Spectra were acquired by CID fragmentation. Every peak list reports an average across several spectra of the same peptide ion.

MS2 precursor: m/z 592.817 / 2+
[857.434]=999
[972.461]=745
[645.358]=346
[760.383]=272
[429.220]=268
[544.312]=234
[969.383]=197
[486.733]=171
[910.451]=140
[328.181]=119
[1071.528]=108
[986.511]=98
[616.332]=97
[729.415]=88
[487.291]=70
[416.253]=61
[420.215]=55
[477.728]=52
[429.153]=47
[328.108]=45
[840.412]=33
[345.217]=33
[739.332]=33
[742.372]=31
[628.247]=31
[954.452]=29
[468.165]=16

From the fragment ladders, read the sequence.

A precursor at m/z 592.817 with charge 2+ means a neutral mass of 1183.619 Da.

y ions, from the C-terminus, starting at water plus a proton (19.018):
y(n) 345.217: +326.199 = an unresolved gap
y(n) 416.253: +71.036 = A
y(n) 487.291: +71.038 = A
y(n) 544.312: +57.021 = G
y(n) 645.358: +101.046 = T
y(n) 760.383: +115.025 = D
y(n) 857.434: +97.051 = P
y(n) 972.461: +115.027 = D
y(n) 1071.528: +99.067 = V
Remainder from the last y ion to MH+: 113.10 = L/I

Sequence with mass gaps: LVDPDTGAA<gap 326.199>. Each L may be isoleucine.

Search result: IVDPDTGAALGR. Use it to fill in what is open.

326.199 Da is LGR, whose residues add up to 326.207.
Whole peptide: calculated 1183.620 Da, measured 1183.619.

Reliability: very strong, 99%
Annotated peaks: 857.43: y(9); 972.46: y(10); 645.36: y(7); 760.38: y(8); 429.22: y(9)++; 544.31: y(6); 486.73: y(10)++; 328.18: b(3); 1071.53: y(11); 487.29: y(5); 416.25: y(4); 420.22: y(9)-H2O++; 477.73: y(10)-H2O++; 429.15: internal DPDT; 328.11: internal DPD; 345.22: y(3); 742.37: y(8)-H2O; 954.45: y(10)-H2O